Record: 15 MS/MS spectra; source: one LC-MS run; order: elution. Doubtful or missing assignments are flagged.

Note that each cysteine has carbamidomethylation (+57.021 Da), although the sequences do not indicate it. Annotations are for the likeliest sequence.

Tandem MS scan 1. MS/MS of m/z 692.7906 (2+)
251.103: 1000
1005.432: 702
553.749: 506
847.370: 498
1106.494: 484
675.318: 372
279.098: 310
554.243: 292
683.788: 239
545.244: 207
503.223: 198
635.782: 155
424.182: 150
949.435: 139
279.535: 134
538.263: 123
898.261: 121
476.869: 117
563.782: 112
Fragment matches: 538.26 = y4+; 675.32 = y5+; 847.37 = y7+; 424.18 = y7++; 1005.43 = y9+; 503.22 = y9++; 1106.49 = y10+; 553.75 = y10++; 279.10 = b2+; 545.24 = y10-NH3++; 251.10 = a2+; 683.79 = prec-H2O++
Proposed peptide: DYTGTGDHYEAR
Reliability: highly likely
Neutral mass: 1383.567 Da

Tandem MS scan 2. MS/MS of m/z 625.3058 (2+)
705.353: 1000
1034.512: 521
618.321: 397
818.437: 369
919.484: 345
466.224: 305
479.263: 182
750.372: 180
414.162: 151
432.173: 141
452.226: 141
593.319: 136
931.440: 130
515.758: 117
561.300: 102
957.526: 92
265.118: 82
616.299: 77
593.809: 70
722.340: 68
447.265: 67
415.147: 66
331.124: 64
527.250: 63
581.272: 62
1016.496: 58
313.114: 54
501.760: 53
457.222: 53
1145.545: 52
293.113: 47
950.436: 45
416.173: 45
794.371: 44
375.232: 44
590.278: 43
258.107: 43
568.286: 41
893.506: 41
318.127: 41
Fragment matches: 375.23 = y3+; 561.30 = y5+; 618.32 = y6+; 705.35 = y7+; 818.44 = y8+; 919.48 = y9+; 1034.51 = y10+; 568.29 = y11++; 331.12 = b3+; 432.17 = b4+; 1016.50 = y10-H2O+; 313.11 = b3-H2O+; 414.16 = b4-H2O+; 415.15 = b4-NH3+; 527.25 = b5-H2O+; 616.30 = prec-H2O++; 318.13 = internal-TDT
Proposed peptide: NTDTLSGGETVR
Reliability: almost certain
Neutral mass: 1248.597 Da

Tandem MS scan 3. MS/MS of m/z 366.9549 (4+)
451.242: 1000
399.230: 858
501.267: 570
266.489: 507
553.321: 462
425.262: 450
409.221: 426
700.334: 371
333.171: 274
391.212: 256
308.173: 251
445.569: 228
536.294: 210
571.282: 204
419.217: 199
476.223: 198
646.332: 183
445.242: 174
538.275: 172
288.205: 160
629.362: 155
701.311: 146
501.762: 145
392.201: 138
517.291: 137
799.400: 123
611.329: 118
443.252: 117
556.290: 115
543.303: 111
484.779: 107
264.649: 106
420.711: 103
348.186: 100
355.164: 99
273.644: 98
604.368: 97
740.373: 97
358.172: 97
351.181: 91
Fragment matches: 288.21 = y2+; 425.26 = y3+; 553.32 = y4+; 451.24 = y11+++; 536.29 = y4-NH3+
Proposed peptide: LSRPTEEVQHLR
Reliability: highly likely
Neutral mass: 1463.790 Da

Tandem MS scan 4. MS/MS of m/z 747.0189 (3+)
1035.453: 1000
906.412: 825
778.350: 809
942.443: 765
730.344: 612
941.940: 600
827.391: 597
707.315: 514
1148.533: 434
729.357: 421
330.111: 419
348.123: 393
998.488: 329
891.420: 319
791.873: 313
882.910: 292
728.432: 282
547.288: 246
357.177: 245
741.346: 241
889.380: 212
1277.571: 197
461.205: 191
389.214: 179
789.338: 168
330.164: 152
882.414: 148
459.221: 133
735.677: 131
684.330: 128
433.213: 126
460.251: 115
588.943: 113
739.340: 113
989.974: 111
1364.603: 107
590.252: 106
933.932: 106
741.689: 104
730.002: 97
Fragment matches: 728.43 = y6+; 741.35 = y13++; 791.87 = y14++; 827.39 = y15++; 891.42 = y16++; 941.94 = y17++; 998.49 = y18++; 357.18 = b3+; 882.41 = y16-H2O++; 882.91 = y16-NH3++; 989.97 = y18-NH3++; 942.44 = y17++ isotope
Proposed peptide: DQLTQATDEDEAGHPKLNEK
Reliability: highly likely
Neutral mass: 2238.035 Da

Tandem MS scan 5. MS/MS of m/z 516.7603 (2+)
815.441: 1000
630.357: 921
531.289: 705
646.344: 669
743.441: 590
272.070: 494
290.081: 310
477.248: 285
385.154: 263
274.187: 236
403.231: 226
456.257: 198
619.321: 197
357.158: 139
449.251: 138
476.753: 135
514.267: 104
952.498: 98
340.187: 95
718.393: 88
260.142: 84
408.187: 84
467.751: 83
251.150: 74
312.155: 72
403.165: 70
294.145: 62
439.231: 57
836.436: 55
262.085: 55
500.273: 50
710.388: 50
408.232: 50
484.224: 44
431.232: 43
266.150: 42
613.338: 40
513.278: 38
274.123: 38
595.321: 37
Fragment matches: 274.19 = y2+; 403.23 = y3+; 531.29 = y4+; 266.15 = y4++; 630.36 = y5+; 743.44 = y6+; 290.08 = b2+; 403.17 = b3+; 513.28 = y4-H2O+; 514.27 = y4-NH3+; 272.07 = b2-H2O+; 385.15 = b3-H2O+; 484.22 = b4-H2O+; 262.09 = a2+; 274.12 = internal-CI
Proposed peptide: ECIVQEVR
Reliability: more likely than not
Other possibilities: ECLVQEVR (less likely)
I/L variants: identical fragment masses.
Neutral mass: 1031.506 Da
Probable second peptide in the scan: MKPEIHPVYPPSR (3+), giving 260.14 = b2+; 456.26 = y4+; 619.32 = y5+; 718.39 = y6+; 815.44 = y7+; 952.50 = y8+

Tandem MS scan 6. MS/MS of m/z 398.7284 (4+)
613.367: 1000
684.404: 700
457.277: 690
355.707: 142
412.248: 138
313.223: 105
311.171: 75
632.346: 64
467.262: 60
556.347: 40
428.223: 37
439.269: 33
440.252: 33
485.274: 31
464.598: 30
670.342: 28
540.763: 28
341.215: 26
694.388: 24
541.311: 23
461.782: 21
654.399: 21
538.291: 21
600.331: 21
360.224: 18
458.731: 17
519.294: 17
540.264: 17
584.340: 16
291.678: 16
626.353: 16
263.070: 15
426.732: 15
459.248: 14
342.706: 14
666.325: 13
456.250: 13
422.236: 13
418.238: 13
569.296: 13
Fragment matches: 291.68 = y5++; 355.71 = y7++; 412.25 = y8++; 461.78 = y9++; 519.29 = y10++; 464.60 = y13+++; 670.34 = b6+; 538.29 = b5-NH3+
Proposed peptide: TVKPEDVLGAPRPGR
Reliability: highly likely
Neutral mass: 1590.884 Da

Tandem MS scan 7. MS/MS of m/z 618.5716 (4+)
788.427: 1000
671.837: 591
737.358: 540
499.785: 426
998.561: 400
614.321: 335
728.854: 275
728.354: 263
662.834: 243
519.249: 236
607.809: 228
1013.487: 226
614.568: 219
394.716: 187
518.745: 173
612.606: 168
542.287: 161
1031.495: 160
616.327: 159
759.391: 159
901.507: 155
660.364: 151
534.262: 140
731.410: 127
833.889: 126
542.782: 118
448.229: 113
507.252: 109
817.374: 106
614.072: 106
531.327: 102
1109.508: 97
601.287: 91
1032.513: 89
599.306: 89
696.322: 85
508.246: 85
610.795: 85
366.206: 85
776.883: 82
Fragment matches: 531.33 = y4+; 660.36 = y5+; 731.41 = y6+; 366.21 = y6++; 788.43 = y7+; 394.72 = y7++; 901.51 = y8+; 998.56 = y9+; 499.79 = y9++; 759.39 = b6+; 542.29 = b9++; 607.81 = b10++; 671.84 = b11++; 448.23 = b11+++; 737.36 = b12++; 662.83 = b11-H2O++; 728.35 = b12-H2O++; 728.85 = b12-NH3++; 776.88 = b13-H2O++; 614.07 = prec-H2O++++; 614.32 = prec-NH3++++; 614.57 = prec-NH3++++ isotope
Proposed peptide: EKLNHHPVQMQMPIGAEDRLK
Reliability: almost certain
Neutral mass: 2470.257 Da

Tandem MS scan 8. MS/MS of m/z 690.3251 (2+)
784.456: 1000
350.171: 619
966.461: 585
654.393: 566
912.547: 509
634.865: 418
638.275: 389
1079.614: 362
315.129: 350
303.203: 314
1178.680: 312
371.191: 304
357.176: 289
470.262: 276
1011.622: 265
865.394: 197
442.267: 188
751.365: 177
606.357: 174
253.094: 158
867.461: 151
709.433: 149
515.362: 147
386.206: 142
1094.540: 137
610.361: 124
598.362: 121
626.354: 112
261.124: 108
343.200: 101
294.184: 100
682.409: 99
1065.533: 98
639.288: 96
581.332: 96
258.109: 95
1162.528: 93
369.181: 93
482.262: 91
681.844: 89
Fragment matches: 294.18 = y2+; 638.28 = y6+; 751.37 = y7+; 865.39 = y8+; 966.46 = y9+; 1065.53 = y10+; 315.13 = b4+; 1162.53 = y11-H2O+; 386.21 = internal-TNIG
Proposed peptide: AGADVTNIGDGDFK
Reliability: highly likely
Neutral mass: 1378.636 Da

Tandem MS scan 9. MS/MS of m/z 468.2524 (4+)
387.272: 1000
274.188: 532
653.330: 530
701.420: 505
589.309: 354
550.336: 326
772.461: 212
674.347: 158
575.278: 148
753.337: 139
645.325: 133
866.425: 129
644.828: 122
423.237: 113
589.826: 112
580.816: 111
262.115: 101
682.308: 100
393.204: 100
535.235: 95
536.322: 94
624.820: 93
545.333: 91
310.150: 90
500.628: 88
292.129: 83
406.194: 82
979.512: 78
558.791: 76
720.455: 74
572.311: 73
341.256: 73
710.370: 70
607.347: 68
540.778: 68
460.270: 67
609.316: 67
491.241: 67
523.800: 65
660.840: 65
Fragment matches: 274.19 = y2+; 387.27 = y3+; 550.34 = y4+; 710.37 = y5+; 341.26 = b3+; 523.80 = b9++; 580.82 = b10++; 660.84 = b11++; 572.31 = b10-NH3++
Proposed peptide: KVLGKDYELNCYLVR
Reliability: highly likely
Neutral mass: 1868.980 Da
Probable second peptide in the scan: IATHILAFEGDSK (3+), giving 406.19 = y4+; 423.24 = b4+; 535.24 = y5+; 536.32 = b5+; 682.31 = y6+; 866.43 = y8+; 979.51 = y9+

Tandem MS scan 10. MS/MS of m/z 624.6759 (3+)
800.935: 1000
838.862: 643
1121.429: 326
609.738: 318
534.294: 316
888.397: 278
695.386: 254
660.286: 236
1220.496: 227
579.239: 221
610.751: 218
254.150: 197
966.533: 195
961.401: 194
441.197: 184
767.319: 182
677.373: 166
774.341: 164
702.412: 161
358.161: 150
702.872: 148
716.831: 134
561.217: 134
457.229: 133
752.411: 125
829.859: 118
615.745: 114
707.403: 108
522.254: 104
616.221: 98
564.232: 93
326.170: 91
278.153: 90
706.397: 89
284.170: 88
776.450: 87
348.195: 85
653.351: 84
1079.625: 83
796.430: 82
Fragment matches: 284.17 = y2+; 695.39 = y6+; 348.20 = y6++; 796.43 = y7+; 966.53 = y9+; 1079.63 = y10+; 702.87 = y13++; 752.41 = y14++; 800.94 = y15++; 534.29 = y15+++; 677.37 = y6-H2O+; 254.15 = b3-H2O+
Proposed peptide: ASIPVMGHLGLTPQSVHK
Reliability: highly likely
Neutral mass: 1871.006 Da

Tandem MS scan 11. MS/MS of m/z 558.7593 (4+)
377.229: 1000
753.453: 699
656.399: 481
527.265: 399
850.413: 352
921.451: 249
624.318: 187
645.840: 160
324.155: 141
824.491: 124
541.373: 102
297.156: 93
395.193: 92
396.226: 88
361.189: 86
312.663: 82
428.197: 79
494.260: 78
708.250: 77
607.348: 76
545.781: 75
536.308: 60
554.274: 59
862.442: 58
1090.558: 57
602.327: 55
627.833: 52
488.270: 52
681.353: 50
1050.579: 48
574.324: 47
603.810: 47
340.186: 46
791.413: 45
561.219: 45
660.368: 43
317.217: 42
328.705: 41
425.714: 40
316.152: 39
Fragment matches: 660.37 = y5+; 791.41 = y6+; 862.44 = y7+; 488.27 = y8++; 1090.56 = y9+; 545.78 = y9++; 602.33 = y10++; 645.84 = y11++; 681.35 = y12++; 561.22 = b5+; 708.25 = b6+
Proposed peptide: DKSDDM[Oxidation]YASIDLAMDKIER
Reliability: highly likely
Neutral mass: 2231.008 Da
Probable second peptide in the scan: VPAQMPPEAPPELVAK (3+), giving 317.22 = y3+; 396.23 = b4+; 527.27 = b5+; 624.32 = b6+; 656.40 = y6+; 753.45 = y7+; 824.49 = y8+; 850.41 = b8+; 921.45 = b9+; 1050.58 = y10+

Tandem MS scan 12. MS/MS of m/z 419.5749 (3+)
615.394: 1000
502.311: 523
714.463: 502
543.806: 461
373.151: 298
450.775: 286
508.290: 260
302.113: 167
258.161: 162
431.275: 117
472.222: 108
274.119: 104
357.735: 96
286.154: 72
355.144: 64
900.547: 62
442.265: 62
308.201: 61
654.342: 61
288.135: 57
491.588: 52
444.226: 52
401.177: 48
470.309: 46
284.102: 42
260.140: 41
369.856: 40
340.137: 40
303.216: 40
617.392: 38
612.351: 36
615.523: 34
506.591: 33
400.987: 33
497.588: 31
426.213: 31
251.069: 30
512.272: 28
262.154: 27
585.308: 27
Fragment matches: 303.22 = y2+; 431.28 = y3+; 502.31 = y4+; 615.39 = y5+; 308.20 = y5++; 714.46 = y6+; 357.74 = y6++; 900.55 = y7+; 450.78 = y7++; 508.29 = y8++; 543.81 = y9++; 442.27 = y7-NH3++; 258.16 = internal-WV-CO; 274.12 = internal-DW-CO; 286.15 = internal-WV; 302.11 = internal-DW; 373.15 = internal-ADW; 472.22 = internal-ADWV
Proposed peptide: GLADWVLAQKR
Reliability: almost certain
Neutral mass: 1255.703 Da

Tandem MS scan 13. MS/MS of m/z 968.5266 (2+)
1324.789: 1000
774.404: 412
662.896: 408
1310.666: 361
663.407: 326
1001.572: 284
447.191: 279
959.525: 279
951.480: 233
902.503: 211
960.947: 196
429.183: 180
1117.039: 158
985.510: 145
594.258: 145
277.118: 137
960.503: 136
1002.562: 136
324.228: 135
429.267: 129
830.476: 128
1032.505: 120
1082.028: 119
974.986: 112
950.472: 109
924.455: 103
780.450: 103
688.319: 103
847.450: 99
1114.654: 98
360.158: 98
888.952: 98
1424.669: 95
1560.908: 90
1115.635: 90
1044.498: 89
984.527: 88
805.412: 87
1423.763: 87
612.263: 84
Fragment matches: 774.40 = y8+; 902.50 = y9+; 1001.57 = y10+; 1114.65 = y11+; 1324.79 = y13+; 662.90 = y13++; 830.48 = y16++; 277.12 = b2+; 612.26 = b5+; 984.53 = y10-NH3+; 360.16 = b3-H2O+; 447.19 = b4-H2O+; 594.26 = b5-H2O+; 959.53 = prec-H2O++; 324.23 = internal-PLI
Proposed peptide: EFTSFPLIVKPVAEGSSK
Reliability: highly likely
Neutral mass: 1935.039 Da

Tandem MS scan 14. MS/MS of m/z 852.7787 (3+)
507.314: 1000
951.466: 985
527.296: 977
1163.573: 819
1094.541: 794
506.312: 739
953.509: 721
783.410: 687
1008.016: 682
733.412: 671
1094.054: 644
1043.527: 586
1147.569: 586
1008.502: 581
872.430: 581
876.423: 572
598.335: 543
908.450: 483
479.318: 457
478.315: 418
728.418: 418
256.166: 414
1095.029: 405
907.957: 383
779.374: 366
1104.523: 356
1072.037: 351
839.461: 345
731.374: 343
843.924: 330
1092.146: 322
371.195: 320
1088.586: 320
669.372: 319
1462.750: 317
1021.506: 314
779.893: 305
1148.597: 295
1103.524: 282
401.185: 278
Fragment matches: 779.37 = y14++; 872.43 = y16++; 907.96 = y17++; 951.47 = y18++; 1008.02 = y19++; 1043.53 = y20++; 1094.05 = y21++; 256.17 = b3+; 728.42 = y6-NH3+; 908.45 = y17++ isotope
Proposed peptide: ALALTALSASVAPEEADEARELATR as its M+1 isotope
Reliability: highly likely
Neutral mass: 2555.314 Da (M+1 peak)

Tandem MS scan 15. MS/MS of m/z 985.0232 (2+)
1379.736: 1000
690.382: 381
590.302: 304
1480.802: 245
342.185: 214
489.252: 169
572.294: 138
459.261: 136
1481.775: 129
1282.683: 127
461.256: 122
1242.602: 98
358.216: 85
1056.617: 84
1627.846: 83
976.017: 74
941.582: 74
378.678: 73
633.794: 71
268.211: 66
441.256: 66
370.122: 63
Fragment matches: 941.58 = y9+; 1282.68 = y12+; 1379.74 = y13+; 690.38 = y13++; 1480.80 = y14+; 1627.85 = y15+; 342.19 = b3+; 489.25 = b4+; 590.30 = b5+; 572.29 = b5-H2O+; 461.26 = a4+; 976.02 = prec-H2O++; 358.22 = internal-PLF; 459.26 = internal-PLFT
Proposed peptide: MPLFTPPDEPALLASIEK
Reliability: highly likely
Neutral mass: 1968.032 Da

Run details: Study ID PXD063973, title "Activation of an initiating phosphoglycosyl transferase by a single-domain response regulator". The analysed material came from Myxococcus xanthus DK 1622. The sample: strain: DK1622 background; material: cells. Enzymatic digestion was performed using trypsin. How were the spectra acquired? On Orbitrap Exploris 480, using HCD.